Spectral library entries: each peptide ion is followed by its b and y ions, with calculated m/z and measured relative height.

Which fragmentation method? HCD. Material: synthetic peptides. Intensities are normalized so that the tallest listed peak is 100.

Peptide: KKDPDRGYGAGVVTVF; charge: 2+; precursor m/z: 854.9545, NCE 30
166.086, 8 y1
257.197, 9 b2
265.155, 17 y2
372.224, 34 b3
465.271, 2 y4
544.778, 5 b10++
573.289, 18 b11++
584.304, 5 b5
622.823, 81 b12++
672.357, 96 b13++
722.881, 100 b14++
740.405, 3 b6
749.419, 8 y8
772.415, 67 b15++
790.907, 3 y15++
960.490, 6 b8
1017.511, 3 b9
1088.548, 6 b10
1125.605, 4 y11
1145.570, 5 b11
1244.638, 14 b12
1337.685, 22 y13
1343.707, 11 b13
1452.712, 6 y14

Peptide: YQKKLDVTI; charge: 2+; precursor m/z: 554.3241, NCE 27
132.102, 23 y1
233.150, 97 y2
292.129, 68 b2
332.218, 5 y3
388.719, 6 b6++
408.763, 1 y7++
420.224, 4 b3
438.253, 20 b7++
447.245, 2 y4
472.792, 15 y8++
488.777, 100 b8++
548.319, 6 b4
560.329, 2 y5
661.403, 12 b5
688.424, 19 y6
776.430, 21 b6
816.519, 86 y7
875.499, 64 b7
944.578, 5 y8
976.546, 20 b8

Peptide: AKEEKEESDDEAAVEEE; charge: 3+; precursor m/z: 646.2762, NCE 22
148.060, 100 y1
200.139, 4 b2
277.103, 48 y2
329.182, 1 b3
406.146, 24 y3
422.706, 1 b7++
458.225, 4 b4
466.222, 1 b8++
505.214, 7 y4
523.735, 1 b9++
576.251, 2 y5
581.249, 2 b10++
586.320, 2 b5
645.770, 8 b11++
647.288, 1 y6
681.289, 22 b12++
715.362, 2 b6
716.807, 93 b13++
766.342, 96 b14++
830.863, 97 b15++
844.405, 3 b7
895.384, 57 b16++
931.437, 1 b8
1046.464, 1 b9
1161.491, 1 b10
1290.533, 1 b11
1361.570, 1 b12
1432.607, 2 b13

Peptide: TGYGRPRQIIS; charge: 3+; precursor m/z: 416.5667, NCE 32
106.050, 8 y1
159.076, 8 b2
219.134, 3 y2
394.712, 12 b7++
458.741, 30 b8++
463.780, 14 y8++
515.283, 13 b9++
545.312, 40 y9++
571.825, 2 b10++
573.823, 100 y10++
713.430, 10 y6
788.416, 1 b7

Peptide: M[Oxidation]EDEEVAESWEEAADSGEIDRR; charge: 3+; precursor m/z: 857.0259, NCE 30
166.114, 9 y2++
175.119, 9 y1
277.085, 26 b2
280.169, 3 y4++
331.220, 22 y2
373.201, 2 y6++
392.112, 21 b3
416.717, 15 y7++
474.231, 2 y8++
509.749, 3 y9++
521.155, 14 b4
545.268, 5 y10++
559.331, 2 y4
609.789, 8 y11++
650.197, 11 b5
674.310, 5 y12++
749.266, 3 b6
767.350, 10 y13++
810.866, 36 y14++
832.427, 19 y7
875.387, 35 y15++
910.906, 100 y16++
960.440, 58 y17++
1024.961, 33 y18++
1089.483, 32 y19++
1146.996, 43 y20++
1211.517, 7 y21++

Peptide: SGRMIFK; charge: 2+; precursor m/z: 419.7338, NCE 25
145.061, 1 b2
147.113, 45 y1
216.605, 1 b4++
273.147, 2 b5++
294.181, 26 y2
301.162, 4 b3
346.681, 1 b6++
376.218, 2 y6++
407.265, 2 y3
432.202, 9 b4
538.306, 3 y4
545.286, 64 b5
692.355, 100 b6
751.428, 1 y6